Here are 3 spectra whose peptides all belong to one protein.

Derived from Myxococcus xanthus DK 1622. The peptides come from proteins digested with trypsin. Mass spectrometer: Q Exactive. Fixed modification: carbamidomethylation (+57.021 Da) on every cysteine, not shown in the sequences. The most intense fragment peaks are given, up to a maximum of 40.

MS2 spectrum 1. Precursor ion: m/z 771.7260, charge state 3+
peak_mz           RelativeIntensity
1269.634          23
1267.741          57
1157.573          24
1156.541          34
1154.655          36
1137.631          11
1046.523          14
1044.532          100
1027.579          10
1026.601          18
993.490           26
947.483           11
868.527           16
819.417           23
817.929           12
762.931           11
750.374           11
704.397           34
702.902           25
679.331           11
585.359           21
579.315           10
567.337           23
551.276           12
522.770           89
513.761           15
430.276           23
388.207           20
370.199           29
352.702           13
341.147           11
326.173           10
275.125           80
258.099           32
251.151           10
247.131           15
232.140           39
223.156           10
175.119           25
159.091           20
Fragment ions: y9 1044.532, y9^2 522.770, int HH 275.125, y6 704.397, b11 1156.541, b10 993.490, y1 175.119, b12 1269.634, y7 819.417, y5 567.337, y4 430.276, immonium W 159.091, y9-18^2 513.761, int HH-28 247.131, y6^2 352.702, b5 551.276, y15^2 817.929, b7 750.374, int PQD 341.147, y8 947.483, b6 679.331, y10^2 579.315
Possible sequences:
1. IGWGHQASVGYLPQDHHGVVR | secure

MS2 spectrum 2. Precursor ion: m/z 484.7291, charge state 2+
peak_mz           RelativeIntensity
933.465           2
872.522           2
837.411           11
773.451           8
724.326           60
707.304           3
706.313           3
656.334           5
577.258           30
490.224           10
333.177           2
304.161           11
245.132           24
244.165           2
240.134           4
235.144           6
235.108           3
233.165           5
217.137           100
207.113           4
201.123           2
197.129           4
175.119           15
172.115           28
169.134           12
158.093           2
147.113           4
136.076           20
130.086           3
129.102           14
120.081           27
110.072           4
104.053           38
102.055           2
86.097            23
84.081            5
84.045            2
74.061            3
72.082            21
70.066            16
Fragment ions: a2 217.137, y6 724.326, immonium M 104.053, y5 577.258, immonium F 120.081, b2 245.132, immonium L/I 86.097, y1 175.119, y2 304.161, y7 837.411, y4 490.224, int FS-28 207.113, int FS 235.108, y6-17 707.304, y6-18 706.313, y1-17 158.093, immonium E-18 84.045, immonium E 102.055
Possible sequences:
1. MLFSGEER | secure

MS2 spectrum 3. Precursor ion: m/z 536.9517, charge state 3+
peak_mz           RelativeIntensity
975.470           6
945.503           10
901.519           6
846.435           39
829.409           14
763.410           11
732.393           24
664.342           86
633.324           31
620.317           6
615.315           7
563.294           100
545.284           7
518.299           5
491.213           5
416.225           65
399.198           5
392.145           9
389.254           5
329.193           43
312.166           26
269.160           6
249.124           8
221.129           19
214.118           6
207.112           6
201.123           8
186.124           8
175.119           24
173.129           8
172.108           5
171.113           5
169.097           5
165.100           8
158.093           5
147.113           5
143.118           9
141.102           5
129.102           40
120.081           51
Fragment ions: y5 563.294, y6 664.342, y4 416.225, immonium F 120.081, y3 329.193, b7 846.435, b5 633.324, y3-17 312.166, y1 175.119, b6 732.393, int TF-28 221.129, b7-17 829.409, y7 763.410, b8 945.503, int FED 392.145, y3^2 165.100, int TF 249.124, int VT 201.123, int VT-28 173.129, b3-18^2 186.124, b5-18 615.315, y5-18 545.284, int VN 214.118, y4-17 399.198, int FEDV 491.213, y1-17 158.093, b3 389.254, b4 518.299
Possible sequences:
1. KLFEDVNVTFSPGR | secure

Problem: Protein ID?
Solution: Probable ATP-binding protein YbiT (MXAN_4586, Q1D3L9).

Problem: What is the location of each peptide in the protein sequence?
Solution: KLFEDVNVTFSPGR (15-28), IGWGHQASVGYLPQDHHGVVR (373-393), MLFSGEER (421-428).

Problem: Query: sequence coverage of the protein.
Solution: 43 of its 532 residues (8%).